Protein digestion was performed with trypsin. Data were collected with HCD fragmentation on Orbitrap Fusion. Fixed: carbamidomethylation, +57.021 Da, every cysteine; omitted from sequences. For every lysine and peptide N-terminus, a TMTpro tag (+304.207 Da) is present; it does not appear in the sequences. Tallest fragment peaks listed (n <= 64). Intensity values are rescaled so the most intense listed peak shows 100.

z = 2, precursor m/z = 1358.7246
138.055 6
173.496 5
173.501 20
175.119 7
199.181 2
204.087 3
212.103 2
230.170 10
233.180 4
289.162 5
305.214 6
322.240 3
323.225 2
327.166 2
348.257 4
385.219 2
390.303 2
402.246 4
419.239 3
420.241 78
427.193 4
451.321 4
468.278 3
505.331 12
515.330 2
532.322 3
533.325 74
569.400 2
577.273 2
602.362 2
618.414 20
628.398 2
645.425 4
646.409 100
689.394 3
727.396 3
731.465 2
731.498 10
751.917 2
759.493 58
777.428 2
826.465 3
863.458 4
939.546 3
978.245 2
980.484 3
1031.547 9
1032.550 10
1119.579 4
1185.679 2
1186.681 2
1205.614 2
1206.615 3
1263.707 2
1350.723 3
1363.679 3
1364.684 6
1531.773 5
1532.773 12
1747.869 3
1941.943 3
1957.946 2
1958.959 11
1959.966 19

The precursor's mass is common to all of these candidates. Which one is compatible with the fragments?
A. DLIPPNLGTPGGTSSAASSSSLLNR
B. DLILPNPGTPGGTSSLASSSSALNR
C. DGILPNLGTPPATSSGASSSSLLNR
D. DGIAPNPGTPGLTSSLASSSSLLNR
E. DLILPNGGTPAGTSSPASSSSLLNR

E = DLILPNGGTPAGTSSPASSSSLLNR.

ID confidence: secure
Fragment annotation: {"646.409": "b3", "420.241": "b1", "533.325": "b2", "759.493": "b4", "618.414": "a3", "505.331": "a2", "1032.550": "y10 iso1", "731.498": "a4", "1031.547": "y10", "175.119": "y1", "305.214": "whole tag", "1531.773": "y16", "289.162": "y2", "863.458": "y8", "402.246": "y3", "427.193": "int. PNGGT", "689.394": "y6", "1206.615": "y12 iso1", "1363.679": "y14", "385.219": "y3-NH3", "1186.681": "b9 iso1", "515.330": "y4", "1205.614": "y12", "602.362": "y5", "212.103": "int. PN", "1957.946": "y21", "327.166": "int. GTPA", "1185.679": "b9", "628.398": "b3-H2O"}